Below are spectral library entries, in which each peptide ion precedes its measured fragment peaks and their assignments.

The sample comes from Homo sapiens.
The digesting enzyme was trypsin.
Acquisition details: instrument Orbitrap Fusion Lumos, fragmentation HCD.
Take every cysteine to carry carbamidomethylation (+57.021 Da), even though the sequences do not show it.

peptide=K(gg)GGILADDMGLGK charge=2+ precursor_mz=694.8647
(122.29, 16)
(129.41, 15)
(147.96, 39)
(159.55, 17)
(175.12, 19)
(178.21, 49)
(178.23, 88)
(183.83, 17)
(204.13, 26) "y2"
(246.22, 20)
(300.16, 29) "b2"
(335.06, 20)
(369.14, 27)
(470.27, 24) "b4"
(637.84, 43)
(680.08, 28)
(735.34, 27) "y7"
(806.37, 68) "y8"
(854.78, 35)
(919.46, 100) "y9"
(1089.55, 32) "y11"
(1146.58, 36) "y12"
Match probability: 99%